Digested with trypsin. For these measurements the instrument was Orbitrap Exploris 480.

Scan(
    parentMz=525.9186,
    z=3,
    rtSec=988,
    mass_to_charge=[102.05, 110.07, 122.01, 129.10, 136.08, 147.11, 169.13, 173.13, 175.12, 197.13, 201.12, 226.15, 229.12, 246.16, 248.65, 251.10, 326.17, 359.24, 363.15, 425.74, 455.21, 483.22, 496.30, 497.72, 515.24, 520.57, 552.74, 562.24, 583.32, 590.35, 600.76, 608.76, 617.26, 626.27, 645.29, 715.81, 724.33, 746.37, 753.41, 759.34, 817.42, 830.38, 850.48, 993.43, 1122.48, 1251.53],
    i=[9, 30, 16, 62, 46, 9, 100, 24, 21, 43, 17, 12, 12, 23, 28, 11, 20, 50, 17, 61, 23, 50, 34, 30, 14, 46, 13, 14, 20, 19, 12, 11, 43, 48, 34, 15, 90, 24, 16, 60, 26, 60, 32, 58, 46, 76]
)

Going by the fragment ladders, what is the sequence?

Precursor m/z 525.9186 at 3+ works out to 1574.734 Da neutral mass.

y ions, from the C-terminus, starting at water plus a proton (19.018):
y1 175.12: +156.10 = R
y2 246.16: +71.04 = A
y3 359.24: +113.08 = L/I
y4 496.30: +137.06 = H
y5 645.29: +148.99 = C(+45.99)
y6 759.34: +114.05 = N
y7 830.38: +71.04 = A
y8 993.43: +163.05 = Y
y9 1122.48: +129.05 = E
y10 1251.53: +129.05 = E
How far from the last y ion to MH+? 324.21 = a gap (residues unknown)

b series, read from the N-terminus, starting from a proton (1.007):
b2 226.15: +225.14 = a gap consistent with K + P
b? 583.32: +357.17 = a gap (residues unknown)
b? 746.37: +163.05 = Y

From b 226.15, y 1251.53 and the neutral mass: 99.07 = V

What the steps support is [225.14]VEEYANC[Methylthio]HLAR; they leave the rest open. Mass does not tell L from I, so L stands for either.

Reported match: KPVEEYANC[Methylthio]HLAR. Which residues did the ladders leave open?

Gap 225.14 -> KP (225.148)
Its calculated mass is 1574.733 Da, and the precursor gives 1574.734.

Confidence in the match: 0.99
Identified fragments: 169.13: internal PV-CO, 724.33: y12++, 1251.53: y10, 759.34: y6, 830.38: y7, 993.43: y8, 483.22: y12+++, 359.24: y3, 626.27: y10++, 1122.48: y9, 136.08: imm. Y, 197.13: internal PV, 617.26: y10-H2O++, 496.30: y4, 645.29: y5, 110.07: imm. H, 248.65: y4++, 746.37: b6, 455.21: internal PVEE, 246.16: y2, 175.12: y1, 326.17: internal PVE, 583.32: b5, 201.12: internal VE-CO, 715.81: y12-NH3++, 552.74: y9-H2O++, 226.15: b2, 229.12: internal VE